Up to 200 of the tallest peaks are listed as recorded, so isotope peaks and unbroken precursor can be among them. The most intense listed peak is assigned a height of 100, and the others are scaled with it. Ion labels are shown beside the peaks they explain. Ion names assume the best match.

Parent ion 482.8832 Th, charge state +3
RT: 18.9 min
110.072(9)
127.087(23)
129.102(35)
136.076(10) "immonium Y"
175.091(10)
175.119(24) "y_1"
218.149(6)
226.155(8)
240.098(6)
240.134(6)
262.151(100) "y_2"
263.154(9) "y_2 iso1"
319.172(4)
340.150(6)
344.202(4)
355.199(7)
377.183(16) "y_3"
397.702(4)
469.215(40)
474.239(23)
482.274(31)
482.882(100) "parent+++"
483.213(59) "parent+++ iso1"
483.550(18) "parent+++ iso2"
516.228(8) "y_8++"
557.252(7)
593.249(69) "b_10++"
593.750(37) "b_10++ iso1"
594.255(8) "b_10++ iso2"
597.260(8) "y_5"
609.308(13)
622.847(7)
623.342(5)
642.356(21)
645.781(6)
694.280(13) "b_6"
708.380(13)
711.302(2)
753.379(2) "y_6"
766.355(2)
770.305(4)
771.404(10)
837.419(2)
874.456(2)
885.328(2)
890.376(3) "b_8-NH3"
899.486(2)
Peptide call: GSRDYDRGYDSR
Conf.: 99%
Other candidates: none in contention
Formula: C58H87N21O23; Calculated monoisotopic mass: 1445.6284 Da; Error: -0.4 ppm; Explained intensity: 60%; Bonds covered: 6 of 11; Measured neutral mass: 1445.628 Da

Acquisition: The sample under study is from Mus musculus. Recorded for this sample: material: nuclear extract; extract: GFP-trap immunoprecipitate. Digestion was done with trypsin. Instrument: Q Exactive HF-X (fragmentation by HCD).